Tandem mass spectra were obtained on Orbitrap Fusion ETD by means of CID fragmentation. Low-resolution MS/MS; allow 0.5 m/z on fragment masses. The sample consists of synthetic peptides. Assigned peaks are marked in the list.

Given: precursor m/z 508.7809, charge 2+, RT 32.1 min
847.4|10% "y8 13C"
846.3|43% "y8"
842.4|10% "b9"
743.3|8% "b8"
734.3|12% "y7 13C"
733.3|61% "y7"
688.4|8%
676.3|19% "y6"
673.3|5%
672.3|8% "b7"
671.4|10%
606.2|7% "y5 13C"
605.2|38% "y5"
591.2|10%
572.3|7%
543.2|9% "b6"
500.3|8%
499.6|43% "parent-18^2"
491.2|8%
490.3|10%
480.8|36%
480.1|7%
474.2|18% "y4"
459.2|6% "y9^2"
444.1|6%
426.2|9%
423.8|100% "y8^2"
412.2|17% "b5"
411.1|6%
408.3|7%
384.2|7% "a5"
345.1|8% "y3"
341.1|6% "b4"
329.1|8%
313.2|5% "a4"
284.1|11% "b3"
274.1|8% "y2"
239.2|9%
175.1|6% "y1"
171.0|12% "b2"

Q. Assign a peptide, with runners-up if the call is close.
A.
- VALGAMEAVR (0.99)

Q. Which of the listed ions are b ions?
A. b2, b3, b4, b5, b6, b7, b8 and b9.

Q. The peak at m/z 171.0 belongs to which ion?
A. For m/z 171.0, the assignment is b2: the first 2 residues (VA), charge 1+.

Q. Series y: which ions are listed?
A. y1, y2, y3, y4, y5, y6, y7, y8 and y9.

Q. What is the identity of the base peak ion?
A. m/z 423.8 = y8^2; the last 8 residues (LGAMEAVR), charge 2+.